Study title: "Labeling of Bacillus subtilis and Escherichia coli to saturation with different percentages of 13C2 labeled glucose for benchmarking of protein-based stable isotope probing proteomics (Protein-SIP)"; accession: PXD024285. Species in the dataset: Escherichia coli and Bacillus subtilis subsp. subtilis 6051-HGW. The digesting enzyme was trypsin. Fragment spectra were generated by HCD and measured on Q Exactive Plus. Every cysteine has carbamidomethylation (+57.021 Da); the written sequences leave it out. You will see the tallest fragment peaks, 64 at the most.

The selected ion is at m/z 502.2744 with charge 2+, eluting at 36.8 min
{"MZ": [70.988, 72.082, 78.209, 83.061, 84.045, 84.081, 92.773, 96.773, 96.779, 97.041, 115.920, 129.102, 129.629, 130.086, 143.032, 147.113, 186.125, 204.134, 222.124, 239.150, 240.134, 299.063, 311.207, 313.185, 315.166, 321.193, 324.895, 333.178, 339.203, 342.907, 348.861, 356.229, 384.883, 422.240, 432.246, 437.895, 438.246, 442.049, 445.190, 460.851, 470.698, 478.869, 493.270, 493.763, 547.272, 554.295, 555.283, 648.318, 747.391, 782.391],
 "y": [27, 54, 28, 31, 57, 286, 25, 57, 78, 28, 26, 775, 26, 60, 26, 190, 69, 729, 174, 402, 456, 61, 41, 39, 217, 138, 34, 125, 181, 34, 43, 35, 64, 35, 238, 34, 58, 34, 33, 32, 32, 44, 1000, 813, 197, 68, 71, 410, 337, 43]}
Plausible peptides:
1. QKVTDVEGK, 0.99
Formula: C42H74N12O16
Mass error: -0.3 ppm
Intensity explained: 85%
Protein match: Elongation factor G (fusA, P0A6N0)
Residues the ladder does not order: none
Peak identities:
y1 147.11
y2 204.13
y3 333.18
y4 432.25
y5 547.27
y6 648.32
y7 747.39
y8++ 438.25
b3 356.23
y1-H2O 129.10
y1-NH3 130.09
y2-H2O 186.13
y3-H2O 315.17
b2-H2O 239.15
b2-NH3 240.13
b3-NH3 339.20
b5-H2O 554.30
b5-NH3 555.28
precursor-H2O++ 493.27
precursor-NH3++ 493.76
int TDVE 445.19
Imm-V 72.08
Imm-E-H2O 84.05
Imm-K-NH3 84.08